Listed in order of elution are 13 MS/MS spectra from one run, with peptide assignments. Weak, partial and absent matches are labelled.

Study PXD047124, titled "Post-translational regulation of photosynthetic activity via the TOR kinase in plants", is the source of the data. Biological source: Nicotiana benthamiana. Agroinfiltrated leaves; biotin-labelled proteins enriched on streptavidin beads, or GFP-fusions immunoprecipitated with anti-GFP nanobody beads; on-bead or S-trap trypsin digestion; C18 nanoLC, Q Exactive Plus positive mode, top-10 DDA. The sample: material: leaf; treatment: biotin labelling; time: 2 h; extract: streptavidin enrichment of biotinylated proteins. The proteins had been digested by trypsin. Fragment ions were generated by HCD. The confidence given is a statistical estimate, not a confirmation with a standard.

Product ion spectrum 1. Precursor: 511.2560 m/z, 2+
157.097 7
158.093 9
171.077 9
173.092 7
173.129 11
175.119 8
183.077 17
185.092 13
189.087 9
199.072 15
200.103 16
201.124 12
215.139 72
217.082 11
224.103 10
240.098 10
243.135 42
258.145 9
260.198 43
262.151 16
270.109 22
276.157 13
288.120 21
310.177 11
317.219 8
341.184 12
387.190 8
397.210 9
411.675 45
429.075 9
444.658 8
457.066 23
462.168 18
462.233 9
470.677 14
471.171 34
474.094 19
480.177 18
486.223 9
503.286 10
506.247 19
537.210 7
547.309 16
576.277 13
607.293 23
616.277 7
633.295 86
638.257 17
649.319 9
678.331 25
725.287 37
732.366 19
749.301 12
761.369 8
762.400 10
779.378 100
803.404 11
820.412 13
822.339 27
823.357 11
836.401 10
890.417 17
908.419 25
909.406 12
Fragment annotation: 215.139 (a2+) | 243.135 (b2+) | 258.145 (y2-H2O+) | 276.157 (y2+) | 387.190 (y3-H2O+) | 397.210 (b4-H2O+) | 506.247 (y4+) | 607.293 (y5+) | 678.331 (y6+) | 761.369 (y7-H2O+) | 779.378 (y7+) | 890.417 (y8-H2O+) | 908.419 (y8+)
Proposed peptide: LETATTEEK, 99%
Chemical formula: C42H72N10O19
Precursor mass error: -0.1 ppm
Cleavages seen: 6 of 8
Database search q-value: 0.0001

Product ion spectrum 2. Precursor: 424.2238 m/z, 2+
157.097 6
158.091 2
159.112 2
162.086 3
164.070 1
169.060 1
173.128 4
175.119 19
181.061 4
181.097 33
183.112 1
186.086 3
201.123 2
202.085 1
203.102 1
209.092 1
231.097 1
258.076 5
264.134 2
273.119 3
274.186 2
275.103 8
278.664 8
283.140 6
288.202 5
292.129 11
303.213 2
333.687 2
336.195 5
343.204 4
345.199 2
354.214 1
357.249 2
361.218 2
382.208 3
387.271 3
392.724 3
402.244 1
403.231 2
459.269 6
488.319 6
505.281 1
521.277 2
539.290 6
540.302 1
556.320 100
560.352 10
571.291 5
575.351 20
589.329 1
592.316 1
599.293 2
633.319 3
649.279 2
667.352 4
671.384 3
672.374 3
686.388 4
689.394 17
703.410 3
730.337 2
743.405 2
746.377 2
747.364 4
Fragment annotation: 158.091 (y1-NH3+) | 175.119 (y1+) | 186.086 (internal GQ) | 264.134 (a2+) | 274.186 (y2+) | 275.103 (b2-NH3+) | 278.664 (y5++) | 283.140 (internal QPG) | 292.129 (b2+) | 382.208 (internal PGQV) | 402.244 (y3+) | 459.269 (y4+) | 539.290 (y5-NH3+) | 556.320 (y5+) | 667.352 (y6-NH3+)
Proposed peptide: YQPGQVR, 99%
Chemical formula: C37H58N12O11
Precursor mass error: -2.1 ppm
Cleavages seen: 5 of 6
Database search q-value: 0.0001
Another precursor seems to contribute: SGQSTVLR, 2+, precursor 424.24. Ions: 273.119 (b3+) | 288.202 (y2+) | 387.271 (y3+) | 488.319 (y4+) | 575.351 (y5+) | 703.410 (y6+)

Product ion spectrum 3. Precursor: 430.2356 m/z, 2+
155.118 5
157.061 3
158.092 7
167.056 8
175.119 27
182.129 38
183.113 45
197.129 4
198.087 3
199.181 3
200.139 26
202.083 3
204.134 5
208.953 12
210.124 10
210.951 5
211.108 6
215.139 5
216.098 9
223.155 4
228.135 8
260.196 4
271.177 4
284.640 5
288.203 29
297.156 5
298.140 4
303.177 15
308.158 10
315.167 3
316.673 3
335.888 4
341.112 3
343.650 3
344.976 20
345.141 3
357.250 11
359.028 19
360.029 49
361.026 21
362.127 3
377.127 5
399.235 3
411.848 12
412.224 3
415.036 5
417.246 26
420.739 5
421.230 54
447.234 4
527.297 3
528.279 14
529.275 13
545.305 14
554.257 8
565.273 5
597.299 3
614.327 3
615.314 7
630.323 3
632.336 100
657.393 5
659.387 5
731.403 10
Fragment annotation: 158.092 (y1-NH3+) | 175.119 (y1+) | 198.087 (internal SQ-H2O) | 200.139 (a2+) | 210.124 (b2-H2O+) | 211.108 (b2-NH3+) | 216.098 (internal SQ) | 228.135 (b2+) | 271.177 (y2-NH3+) | 288.203 (y2+) | 297.156 (b3-H2O+) | 298.140 (b3-NH3+) | 308.158 (y5-NH3++) | 315.167 (b3+) | 316.673 (y5++) | 345.141 (internal SQE) | 399.235 (y3-H2O+) | 417.246 (y3+) | 421.230 (precursor-H2O++) | 527.297 (y4-H2O+) | 528.279 (y4-NH3+) | 545.305 (y4+) | 554.257 (b5-H2O+) | 614.327 (y5-H2O+) | 615.314 (y5-NH3+) | 632.336 (y5+) | 731.403 (y6+)
Proposed peptide: QVSQELR, 99%
Chemical formula: C35H62N12O13
Precursor mass error: +0.8 ppm
Cleavages seen: 6 of 6
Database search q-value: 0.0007

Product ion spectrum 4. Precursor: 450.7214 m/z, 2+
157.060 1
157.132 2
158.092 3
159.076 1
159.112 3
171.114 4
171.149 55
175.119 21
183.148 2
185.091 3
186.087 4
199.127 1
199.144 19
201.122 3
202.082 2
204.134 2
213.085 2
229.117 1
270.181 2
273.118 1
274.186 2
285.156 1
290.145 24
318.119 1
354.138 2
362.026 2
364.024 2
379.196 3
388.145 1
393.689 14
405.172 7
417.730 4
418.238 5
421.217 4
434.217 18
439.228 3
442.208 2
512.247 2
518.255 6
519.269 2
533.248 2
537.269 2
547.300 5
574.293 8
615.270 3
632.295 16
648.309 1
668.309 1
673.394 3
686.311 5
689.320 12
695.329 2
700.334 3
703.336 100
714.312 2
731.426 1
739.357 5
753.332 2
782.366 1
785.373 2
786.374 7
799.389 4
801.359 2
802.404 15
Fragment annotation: 158.092 (y1-NH3+) | 175.119 (y1+) | 274.186 (y2+) | 354.138 (b3+) | 434.217 (y3+) | 442.208 (precursor-NH3++) | 547.300 (y4+) | 782.366 (y6-NH3+) | 799.389 (y6+)
Proposed peptide: THDLC[+57.0215]VR, 90%
Chemical formula: C36H61N13O12S
Precursor mass error: -0.1 ppm
Cleavages seen: 5 of 6
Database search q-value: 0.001

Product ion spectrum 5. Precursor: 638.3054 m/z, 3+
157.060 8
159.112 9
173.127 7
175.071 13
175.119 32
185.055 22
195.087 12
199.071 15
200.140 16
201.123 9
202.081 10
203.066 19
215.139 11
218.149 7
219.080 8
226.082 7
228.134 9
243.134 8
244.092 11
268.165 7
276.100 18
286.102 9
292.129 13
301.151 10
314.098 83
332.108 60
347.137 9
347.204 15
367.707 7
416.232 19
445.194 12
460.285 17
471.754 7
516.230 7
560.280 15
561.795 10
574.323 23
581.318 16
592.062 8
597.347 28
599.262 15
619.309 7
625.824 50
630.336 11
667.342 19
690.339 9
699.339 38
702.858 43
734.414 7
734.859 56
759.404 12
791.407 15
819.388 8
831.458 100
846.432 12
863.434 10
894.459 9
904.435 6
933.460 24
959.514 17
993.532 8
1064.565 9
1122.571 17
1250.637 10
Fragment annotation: 175.071 (a2+) | 175.119 (y1+) | 185.055 (b2-H2O+) | 203.066 (b2+) | 215.139 (internal EI-CO) | 219.080 (internal AM[+15.9949]) | 243.134 (internal EI) | 276.100 (internal AM[+15.9949]G) | 292.129 (internal YQ) | 314.098 (b3-H2O+) | 332.108 (b3+) | 347.137 (internal AM[+15.9949]GA) | 347.204 (y3+) | 367.707 (y6++) | 416.232 (y7++) | 445.194 (b4+) | 460.285 (y4+) | 471.754 (y8-NH3++) | 516.230 (b5+) | 561.795 (y9++) | 597.347 (y5+) | 625.824 (y11++) | 667.342 (y12-CH4SO++) | 690.339 (y12-H2O++) | 699.339 (y12++) | 702.858 (y13-CH4SO++) | 734.859 (y13++) | 759.404 (y14-CH4SO++) | 791.407 (y14++) | 831.458 (y7+) | 959.514 (y8+) | 1122.571 (y9+) | 1250.637 (y11+)
Proposed peptide: DSEIAM[+15.9949]GAYQPHHLATR, 99%
Chemical formula: C81H125N25O27S
Precursor mass error: +2.4 ppm
Cleavages seen: 13 of 16
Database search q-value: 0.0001

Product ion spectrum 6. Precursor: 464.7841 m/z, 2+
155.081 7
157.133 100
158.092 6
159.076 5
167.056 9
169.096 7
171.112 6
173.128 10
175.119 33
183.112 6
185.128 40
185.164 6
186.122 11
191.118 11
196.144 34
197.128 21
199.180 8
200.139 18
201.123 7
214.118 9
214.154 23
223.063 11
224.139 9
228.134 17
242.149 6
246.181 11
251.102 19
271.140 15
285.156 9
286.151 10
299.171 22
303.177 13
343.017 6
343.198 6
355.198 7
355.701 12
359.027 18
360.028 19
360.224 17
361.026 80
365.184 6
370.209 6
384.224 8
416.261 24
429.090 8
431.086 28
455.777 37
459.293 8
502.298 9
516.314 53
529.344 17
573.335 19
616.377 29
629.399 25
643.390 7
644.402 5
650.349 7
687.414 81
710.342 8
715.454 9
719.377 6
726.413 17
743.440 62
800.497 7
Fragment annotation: 158.092 (y1-NH3+) | 175.119 (y1+) | 214.154 (a2+) | 224.139 (b2-H2O+) | 242.149 (b2+) | 286.151 (y2-NH3+) | 303.177 (y2+) | 416.261 (y3+) | 455.777 (precursor-H2O++) | 529.344 (y4+) | 616.377 (y5+) | 687.414 (y6+) | 800.497 (y7+)
Proposed peptide: QIASLLQR, 99%
Chemical formula: C40H73N13O12
Precursor mass error: +3.7 ppm
Cleavages seen: 7 of 7
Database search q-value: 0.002
Another precursor seems to contribute: ALNLGVNVK, 2+, precursor 464.28. Ions: 185.128 (b2+) | 246.181 (y2+) | 299.171 (b3+) | 360.224 (y3+) | 459.293 (y4+) | 516.314 (y5+) | 629.399 (y6+) | 743.440 (y7+)

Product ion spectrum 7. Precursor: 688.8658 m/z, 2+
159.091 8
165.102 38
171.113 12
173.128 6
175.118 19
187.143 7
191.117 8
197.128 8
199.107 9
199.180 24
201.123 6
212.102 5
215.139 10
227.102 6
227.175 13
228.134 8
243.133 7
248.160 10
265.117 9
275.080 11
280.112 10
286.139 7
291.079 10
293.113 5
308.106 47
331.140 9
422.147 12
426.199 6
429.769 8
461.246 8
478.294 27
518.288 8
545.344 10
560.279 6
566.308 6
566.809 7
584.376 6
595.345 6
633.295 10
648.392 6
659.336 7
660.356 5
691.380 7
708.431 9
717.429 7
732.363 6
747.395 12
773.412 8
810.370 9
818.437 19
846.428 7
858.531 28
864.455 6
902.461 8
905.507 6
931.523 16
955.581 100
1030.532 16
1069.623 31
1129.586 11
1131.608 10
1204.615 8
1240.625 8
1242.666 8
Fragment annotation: 248.160 (y2+) | 280.112 (a2+) | 308.106 (b2+) | 422.147 (b3+) | 429.769 (y8++) | 478.294 (y9++) | 595.345 (internal PPLSSI) | 648.392 (y6+) | 858.531 (y8+) | 955.581 (y9+) | 1069.623 (y10+)
Proposed peptide: FC[+57.0215]NPPLSSIITK, 90%
Chemical formula: C62H101N15O18S
Precursor mass error: +0.1 ppm
Cleavages seen: 5 of 11
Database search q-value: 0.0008

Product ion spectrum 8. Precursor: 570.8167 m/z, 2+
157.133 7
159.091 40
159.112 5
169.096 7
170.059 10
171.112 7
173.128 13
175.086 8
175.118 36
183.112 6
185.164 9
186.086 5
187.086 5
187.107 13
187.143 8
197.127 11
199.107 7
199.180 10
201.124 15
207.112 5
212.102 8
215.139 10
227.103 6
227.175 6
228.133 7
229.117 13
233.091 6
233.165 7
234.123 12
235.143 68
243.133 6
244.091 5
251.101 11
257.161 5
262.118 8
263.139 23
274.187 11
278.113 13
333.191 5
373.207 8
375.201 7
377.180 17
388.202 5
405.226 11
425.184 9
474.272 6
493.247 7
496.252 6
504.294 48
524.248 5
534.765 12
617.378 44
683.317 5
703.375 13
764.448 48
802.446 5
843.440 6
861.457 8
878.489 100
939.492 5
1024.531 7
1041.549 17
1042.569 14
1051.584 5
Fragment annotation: 175.118 (y1+) | 234.123 (internal NF-CO) | 235.143 (a2+) | 257.161 (y2-NH3+) | 262.118 (internal NF) | 263.139 (b2+) | 274.187 (y2+) | 278.113 (internal YN) | 375.201 (internal NFI) | 377.180 (b3+) | 388.202 (y3-NH3+) | 405.226 (y3+) | 425.184 (internal YNF) | 474.272 (internal NFIV) | 496.252 (a4+) | 504.294 (y4+) | 524.248 (b4+) | 617.378 (y5+) | 764.448 (y6+) | 861.457 (y7-NH3+) | 878.489 (y7+) | 1024.531 (y8-NH3+) | 1041.549 (y8+)
Proposed peptide: VYNFIVMVR, 99%
Chemical formula: C54H85N13O12S
Precursor mass error: +2.4 ppm
Cleavages seen: 8 of 8
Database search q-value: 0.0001

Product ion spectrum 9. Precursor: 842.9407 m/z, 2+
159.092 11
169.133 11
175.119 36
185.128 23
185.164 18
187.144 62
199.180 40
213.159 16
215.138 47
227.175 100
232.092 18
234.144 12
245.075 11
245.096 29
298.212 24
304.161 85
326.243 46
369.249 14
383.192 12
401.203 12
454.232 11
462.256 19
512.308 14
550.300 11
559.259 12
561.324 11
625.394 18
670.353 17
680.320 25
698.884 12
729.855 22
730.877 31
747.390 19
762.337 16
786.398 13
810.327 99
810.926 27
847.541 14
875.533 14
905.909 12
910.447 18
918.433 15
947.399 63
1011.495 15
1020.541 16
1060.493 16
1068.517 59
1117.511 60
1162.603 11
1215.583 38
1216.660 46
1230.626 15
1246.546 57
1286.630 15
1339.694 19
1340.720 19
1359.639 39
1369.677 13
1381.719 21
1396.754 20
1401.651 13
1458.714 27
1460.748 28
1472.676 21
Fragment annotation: 175.119 (y1+) | 185.164 (internal LV-CO) | 199.180 (a2+) | 213.159 (internal LV) | 227.175 (b2+) | 245.075 (internal DE) | 304.161 (y2+) | 326.243 (b3+) | 559.259 (y9++) | 625.394 (b6+) | 680.320 (y11++) | 729.855 (y12++) | 786.398 (y13++) | 847.541 (a8+) | 875.533 (b8+) | 947.399 (y7+) | 1060.493 (y8+) | 1117.511 (y9+) | 1246.546 (y10+) | 1359.639 (y11+) | 1381.719 (b12+) | 1458.714 (y12+)
Proposed peptide: ILVIEGLHPMYDER, 65% or ILVIEGLHPM[+15.9949]FDER, 30%

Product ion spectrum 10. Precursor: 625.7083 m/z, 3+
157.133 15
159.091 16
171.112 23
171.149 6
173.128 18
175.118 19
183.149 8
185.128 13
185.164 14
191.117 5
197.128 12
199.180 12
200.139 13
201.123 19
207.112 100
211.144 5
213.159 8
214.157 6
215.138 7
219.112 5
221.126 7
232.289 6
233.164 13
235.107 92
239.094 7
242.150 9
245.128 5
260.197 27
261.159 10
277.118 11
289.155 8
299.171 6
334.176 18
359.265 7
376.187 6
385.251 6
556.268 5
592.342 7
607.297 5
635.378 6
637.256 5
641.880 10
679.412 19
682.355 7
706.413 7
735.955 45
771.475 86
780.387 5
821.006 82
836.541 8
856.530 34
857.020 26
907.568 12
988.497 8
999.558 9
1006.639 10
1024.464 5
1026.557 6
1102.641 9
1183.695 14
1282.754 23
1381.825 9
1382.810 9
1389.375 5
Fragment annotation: 157.133 (internal AL-CO) | 171.112 (internal AV) | 173.128 (internal SI-CO) | 185.128 (internal AL) | 185.164 (internal LV-CO) | 191.117 (internal AF-CO) | 197.128 (internal PV) | 201.123 (internal SI) | 207.112 (a2+) | 213.159 (internal LV) | 219.112 (internal AF) | 235.107 (b2+) | 242.150 (internal AVA) | 260.197 (y2+) | 277.118 (internal FE) | 334.176 (b3+) | 359.265 (y3+) | 376.187 (internal FEV) | 635.378 (y5+) | 679.412 (y12++) | 706.413 (y6+) | 735.955 (y13++) | 771.475 (y14++) | 821.006 (y15++) | 856.530 (y16++) | 1102.641 (y10+)
Proposed peptide: YAVALVRPVSIAFEVIK, 99%
Chemical formula: C90H147N21O22
Precursor mass error: +0.1 ppm
Cleavages seen: 10 of 16
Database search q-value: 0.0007

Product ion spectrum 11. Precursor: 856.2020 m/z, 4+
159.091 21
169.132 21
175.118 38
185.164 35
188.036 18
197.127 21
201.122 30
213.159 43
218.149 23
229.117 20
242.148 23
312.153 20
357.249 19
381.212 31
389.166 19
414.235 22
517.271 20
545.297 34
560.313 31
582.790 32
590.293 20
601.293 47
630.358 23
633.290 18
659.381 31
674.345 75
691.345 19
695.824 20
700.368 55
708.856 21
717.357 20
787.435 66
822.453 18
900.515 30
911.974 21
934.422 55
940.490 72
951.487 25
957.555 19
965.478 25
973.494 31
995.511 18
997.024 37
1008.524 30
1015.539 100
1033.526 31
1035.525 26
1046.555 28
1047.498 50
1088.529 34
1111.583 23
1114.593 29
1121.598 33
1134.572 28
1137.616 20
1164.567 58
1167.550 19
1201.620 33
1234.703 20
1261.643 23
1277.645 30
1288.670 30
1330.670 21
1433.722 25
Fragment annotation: 159.091 (imm. W) | 185.164 (a2+) | 201.122 (y2-NH3+) | 213.159 (b2+) | 218.149 (y2+) | 312.153 (internal PVD) | 381.212 (y3+) | 389.166 (internal VDSS) | 414.235 (b4+) | 601.293 (y5+) | 700.368 (y6+) | 911.974 (y16++) | 940.490 (y17++) | 973.494 (y9+) | 997.024 (y18++) | 1046.555 (y19++) | 1088.529 (b10+) | 1201.620 (b11+) | 1330.670 (b12+)
Proposed peptide: VISNIFNNEGLEVLGWRPVPVDSSVVGYYAK, 90%
Chemical formula: C158H241N39O46
Precursor mass error: +2.1 ppm
Cleavages seen: 13 of 30
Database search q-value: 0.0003
Another precursor seems to contribute: IQVEHPVTEMISSVDLIEEQIR, 3+, precursor 855.78. Ions: 175.118 (y1+) | 242.148 (b2+) | 674.345 (y5+) | 900.515 (y7+) | 1015.539 (y8+) | 1033.526 (b9+) | 1164.567 (b10+) | 1277.645 (b11+) | 1288.670 (y11+)

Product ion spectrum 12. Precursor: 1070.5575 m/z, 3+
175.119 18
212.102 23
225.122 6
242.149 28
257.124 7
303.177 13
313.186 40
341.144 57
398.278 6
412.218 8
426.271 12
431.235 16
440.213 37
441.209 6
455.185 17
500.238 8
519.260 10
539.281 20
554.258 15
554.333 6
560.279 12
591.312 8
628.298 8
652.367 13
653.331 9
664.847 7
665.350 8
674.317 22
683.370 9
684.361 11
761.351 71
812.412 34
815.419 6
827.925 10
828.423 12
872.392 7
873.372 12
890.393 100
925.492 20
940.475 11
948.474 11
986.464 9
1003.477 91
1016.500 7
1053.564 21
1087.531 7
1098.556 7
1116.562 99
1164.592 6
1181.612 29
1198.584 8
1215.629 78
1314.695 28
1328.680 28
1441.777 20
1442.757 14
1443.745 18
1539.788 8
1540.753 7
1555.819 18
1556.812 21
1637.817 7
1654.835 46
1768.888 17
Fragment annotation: 175.119 (y1+) | 212.102 (internal NP) | 225.122 (b2-NH3+) | 242.149 (b2+) | 257.124 (internal QQ) | 303.177 (y2+) | 313.186 (b3+) | 341.144 (internal PNE) | 398.278 (a4+) | 426.271 (b4+) | 431.235 (y3+) | 440.213 (internal PNEV) | 455.185 (internal NPNE) | 539.281 (internal PNEVV) | 554.333 (b5+) | 560.279 (y4+) | 652.367 (internal PNEVVL) | 674.317 (y5+) | 683.370 (b6+) | 761.351 (y6+) | 812.412 (b7+) | 827.925 (y14++) | 828.423 (y14++ isotope) | 873.372 (y7-NH3+) | 890.393 (y7+) | 925.492 (b8+) | 1003.477 (y8+) | 1053.564 (b9+) | 1098.556 (y9-H2O+) | 1116.562 (y9+) | 1164.592 (b10-NH3+) | 1181.612 (b10+) | 1215.629 (y10+) | 1314.695 (y11+) | 1328.680 (b11+) | 1443.745 (y12+) | 1540.753 (y13-NH3+) | 1555.819 (b13+) | 1556.812 (b13+ isotope) | 1637.817 (y14-NH3+) | 1654.835 (y14+) | 1768.888 (y15+)
Proposed peptide: IQAIQEELQQFLNPNEVVLLESNEQQR, 99%
Chemical formula: C139H225N39O48
Precursor mass error: +4.4 ppm
Cleavages seen: 24 of 26
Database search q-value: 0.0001

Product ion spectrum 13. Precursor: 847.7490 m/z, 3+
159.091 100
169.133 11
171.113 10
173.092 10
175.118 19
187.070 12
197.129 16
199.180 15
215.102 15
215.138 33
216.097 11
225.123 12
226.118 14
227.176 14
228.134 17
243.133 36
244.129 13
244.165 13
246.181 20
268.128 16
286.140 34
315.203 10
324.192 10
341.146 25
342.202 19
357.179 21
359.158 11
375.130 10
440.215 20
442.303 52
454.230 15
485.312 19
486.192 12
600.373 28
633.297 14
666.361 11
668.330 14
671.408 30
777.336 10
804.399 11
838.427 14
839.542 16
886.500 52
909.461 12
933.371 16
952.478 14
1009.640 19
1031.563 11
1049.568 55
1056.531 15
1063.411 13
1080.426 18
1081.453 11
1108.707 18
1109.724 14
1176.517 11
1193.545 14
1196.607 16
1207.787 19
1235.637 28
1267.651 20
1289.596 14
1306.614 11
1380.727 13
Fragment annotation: 159.091 (imm. W) | 169.133 (internal PV-CO) | 187.070 (b2+) | 197.129 (internal PV) | 199.180 (internal LL-CO) | 216.097 (internal SQ) | 227.176 (internal LL) | 246.181 (y2+) | 442.303 (y4+) | 486.192 (b5+) | 600.373 (y6+) | 666.361 (y12-NH3++) | 671.408 (y7+) | 886.500 (y9+) | 933.371 (b9+) | 1031.563 (y10-H2O+) | 1049.568 (y10+) | 1063.411 (b10-NH3+) | 1080.426 (b10+) | 1176.517 (b11-NH3+) | 1193.545 (b11+) | 1235.637 (y11+) | 1289.596 (b12-NH3+) | 1306.614 (b12+)
Proposed peptide: DANNADFANFLLWYSQAGTPVVK, 99%
Chemical formula: C117H169N29O35
Precursor mass error: -3.3 ppm
Cleavages seen: 12 of 22
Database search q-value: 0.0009